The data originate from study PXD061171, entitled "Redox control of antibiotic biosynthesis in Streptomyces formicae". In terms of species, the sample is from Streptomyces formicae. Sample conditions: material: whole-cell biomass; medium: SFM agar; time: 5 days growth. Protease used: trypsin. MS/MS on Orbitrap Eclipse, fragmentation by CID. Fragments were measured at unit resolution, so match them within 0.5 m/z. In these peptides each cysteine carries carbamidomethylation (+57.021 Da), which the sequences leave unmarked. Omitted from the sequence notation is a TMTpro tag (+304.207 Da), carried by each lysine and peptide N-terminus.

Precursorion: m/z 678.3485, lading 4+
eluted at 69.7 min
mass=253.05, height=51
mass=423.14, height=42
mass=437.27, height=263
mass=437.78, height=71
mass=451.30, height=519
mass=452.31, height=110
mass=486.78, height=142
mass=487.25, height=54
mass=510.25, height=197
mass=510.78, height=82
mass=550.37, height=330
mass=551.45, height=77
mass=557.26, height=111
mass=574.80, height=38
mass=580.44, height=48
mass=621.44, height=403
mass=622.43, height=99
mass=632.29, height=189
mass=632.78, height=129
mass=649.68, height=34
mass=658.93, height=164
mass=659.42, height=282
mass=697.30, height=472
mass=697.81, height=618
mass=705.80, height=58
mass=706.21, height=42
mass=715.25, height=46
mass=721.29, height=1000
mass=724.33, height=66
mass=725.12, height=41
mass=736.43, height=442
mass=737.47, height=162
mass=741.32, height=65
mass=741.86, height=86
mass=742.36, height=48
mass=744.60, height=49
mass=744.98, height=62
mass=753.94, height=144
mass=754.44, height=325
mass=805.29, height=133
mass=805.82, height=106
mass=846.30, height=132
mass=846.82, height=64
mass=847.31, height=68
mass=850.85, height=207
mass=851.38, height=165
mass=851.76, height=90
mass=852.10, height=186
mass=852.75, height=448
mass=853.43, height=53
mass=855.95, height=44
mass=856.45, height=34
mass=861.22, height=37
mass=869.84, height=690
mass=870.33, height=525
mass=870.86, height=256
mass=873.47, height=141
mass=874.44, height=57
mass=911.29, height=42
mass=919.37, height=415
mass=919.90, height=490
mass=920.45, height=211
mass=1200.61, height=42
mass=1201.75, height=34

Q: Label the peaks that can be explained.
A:
451.30	y(1) +K
550.37	y(2) +V
621.44	y(3) +A
736.43	y(4) +D
873.47	y(5) +H
437.27	y(5) 2+
486.78	y(6) 2+ +V
724.33	y(10) 2+
846.30	y(12) 2+ +ED
510.25	b(5) 2+
574.80	b(6) 2+ +E
632.29	b(7) 2+ +D
705.80	b(8) 2+ +F
741.32	b(9) 2+ +A
805.29	b(10) 2+ +Q
869.84	b(11) 2+ +E
919.90	b(12) 2+ +V
721.29	b(15) 3+ +HDA
754.44	b(16) 3+ +V
856.45	y(5)-NH3
452.31	y(1) isotope
622.43	y(3) isotope
737.47	y(4) isotope
874.44	y(5) isotope

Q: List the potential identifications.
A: REWQDEDFAQEVHDAVK
Reliability: 0.99
Next best: nothing close

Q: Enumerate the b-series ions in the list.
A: b5, b6, b7, b8, b9, b10, b11, b12, b15 and b16.

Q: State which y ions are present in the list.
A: y1, y2, y3, y4, y5, y6, y10 and y12.